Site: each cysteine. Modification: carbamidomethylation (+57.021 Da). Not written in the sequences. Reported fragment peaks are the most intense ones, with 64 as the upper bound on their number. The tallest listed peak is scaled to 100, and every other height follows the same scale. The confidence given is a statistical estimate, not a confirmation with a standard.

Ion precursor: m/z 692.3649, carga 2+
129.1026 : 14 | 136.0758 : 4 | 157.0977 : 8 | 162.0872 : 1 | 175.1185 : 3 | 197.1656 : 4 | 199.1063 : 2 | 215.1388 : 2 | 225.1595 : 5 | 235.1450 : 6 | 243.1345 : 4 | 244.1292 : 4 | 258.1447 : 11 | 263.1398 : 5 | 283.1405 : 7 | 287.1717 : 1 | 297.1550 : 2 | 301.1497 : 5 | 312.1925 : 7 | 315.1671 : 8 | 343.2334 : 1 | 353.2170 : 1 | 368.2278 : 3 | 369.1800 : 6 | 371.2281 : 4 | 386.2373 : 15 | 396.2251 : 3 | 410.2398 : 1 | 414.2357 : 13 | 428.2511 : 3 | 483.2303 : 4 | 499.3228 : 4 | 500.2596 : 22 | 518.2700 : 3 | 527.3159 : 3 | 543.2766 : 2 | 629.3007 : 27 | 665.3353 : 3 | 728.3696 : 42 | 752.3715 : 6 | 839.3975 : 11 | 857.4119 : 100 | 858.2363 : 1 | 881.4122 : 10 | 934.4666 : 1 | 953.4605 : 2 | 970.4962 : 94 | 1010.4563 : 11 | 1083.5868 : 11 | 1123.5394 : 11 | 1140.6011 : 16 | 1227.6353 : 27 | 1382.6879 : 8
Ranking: {"GVSGLIEVENPNR": 0.99}
Formula: C58H98N18O21; Calculated monoisotopic mass: 1382.7154 Da; Bonds covered: 9 of 12; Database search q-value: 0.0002; Observed mass: 1382.715 Da; Order taken from the database: G1-V2, N10-N12
Fragment ions: [(175.1185, "y1"), (500.2596, "y4"), (629.3007, "y5"), (728.3696, "y6"), (857.4119, "y7"), (970.4962, "y8"), (1083.5868, "y9"), (1140.6011, "y10"), (1227.6353, "y11"), (157.0977, "b2"), (244.1292, "b3"), (301.1497, "b4"), (414.2357, "b5"), (527.3159, "b6"), (483.2303, "y4-NH3"), (839.3975, "y7-H2O"), (953.4605, "y8-NH3"), (283.1405, "b4-H2O"), (396.2251, "b5-H2O"), (129.1026, "a2"), (386.2373, "a5"), (499.3228, "a6"), (215.1388, "internal IE-CO"), (243.1345, "internal IE"), (258.1447, "internal SGL"), (371.2281, "internal SGLI")]

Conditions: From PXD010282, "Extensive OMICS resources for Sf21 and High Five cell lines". Organisms in this study: Spodoptera frugiperda and Trichoplusia ni. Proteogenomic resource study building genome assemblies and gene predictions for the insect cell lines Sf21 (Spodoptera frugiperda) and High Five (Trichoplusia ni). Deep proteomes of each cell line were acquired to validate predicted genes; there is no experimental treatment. The sample: strain: High Five; material: cells; extract: tryptic peptides, high pH reversed-phase prefractionated; method: MaxQuant Andromeda peak list, HCD FTMS. Proteins were digested with trypsin. These are deconvoluted peaks, so an ion of higher charge, the precursor included, can appear at its 1+ m/z.